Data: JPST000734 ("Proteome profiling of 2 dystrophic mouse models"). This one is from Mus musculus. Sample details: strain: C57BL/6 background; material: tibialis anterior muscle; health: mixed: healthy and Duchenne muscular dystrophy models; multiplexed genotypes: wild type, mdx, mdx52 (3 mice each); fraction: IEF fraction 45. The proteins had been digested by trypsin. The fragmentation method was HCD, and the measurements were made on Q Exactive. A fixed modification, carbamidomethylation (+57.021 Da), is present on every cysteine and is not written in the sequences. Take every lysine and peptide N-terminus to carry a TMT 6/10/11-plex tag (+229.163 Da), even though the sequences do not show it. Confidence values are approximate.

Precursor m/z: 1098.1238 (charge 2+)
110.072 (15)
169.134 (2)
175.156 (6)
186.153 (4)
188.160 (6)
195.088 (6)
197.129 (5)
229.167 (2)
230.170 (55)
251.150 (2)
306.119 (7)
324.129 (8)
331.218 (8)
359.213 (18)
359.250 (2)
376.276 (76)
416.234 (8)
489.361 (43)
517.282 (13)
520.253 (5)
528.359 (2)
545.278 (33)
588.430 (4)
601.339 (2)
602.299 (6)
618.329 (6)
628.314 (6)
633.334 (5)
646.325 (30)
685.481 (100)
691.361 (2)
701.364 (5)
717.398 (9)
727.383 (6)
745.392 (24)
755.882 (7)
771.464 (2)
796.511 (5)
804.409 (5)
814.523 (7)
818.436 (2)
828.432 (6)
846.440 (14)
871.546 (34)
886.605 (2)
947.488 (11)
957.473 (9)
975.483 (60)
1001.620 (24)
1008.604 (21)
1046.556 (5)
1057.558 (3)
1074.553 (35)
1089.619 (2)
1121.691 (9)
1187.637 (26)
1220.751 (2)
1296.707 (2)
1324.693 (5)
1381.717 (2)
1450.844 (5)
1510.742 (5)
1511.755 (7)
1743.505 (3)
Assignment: EGETVTEVIHGEPVIK - very strong
Theoretical neutral mass: 2194.2251 Da | Error: +3.6 ppm | Share of listed intensity explained: 89% | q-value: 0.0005 | From protein: Periostin (Postn, Q62009) | Residues: 718-733 | Species: Mus musculus | Observed mass: 2194.233 Da | Order not fixed by the main ion series: none
Marked peaks: immonium H = 110.07 | PV-CO internal = 169.13 | HG internal = 195.09 | PV internal = 197.13 | cleaved tag = 230.17 | IH internal = 251.15 | HGE-H2O internal = 306.12 | HGE internal = 324.13 | a1 = 331.22 | b1 = 359.21 | y1-NH3 = 359.25 | y1 = 376.28 | b2 = 416.23 | y2 = 489.36 | a3 = 517.28 | b3 = 545.28 | y3 = 588.43 | a4 = 618.33 | b4-H2O = 628.31 | b4 = 646.33 | y4 = 685.48 | b11^2 = 691.36 | a5 = 717.40 | b5-H2O = 727.38 | b5 = 745.39 | b12^2 = 755.88 | y5-H2O = 796.51 | b13^2 = 804.41 | y5 = 814.52 | b6-H2O = 828.43 | b6 = 846.44 | y6 = 871.55 | a7 = 947.49 | b7-H2O = 957.47 | b7 = 975.48 | y7 = 1008.60 | a8 = 1046.56 | b8 = 1074.55 | y8 = 1121.69 | b9 = 1187.64 | y9 = 1220.75 | a10 = 1296.71 | b10 = 1324.69 | b11 = 1381.72 | y11 = 1450.84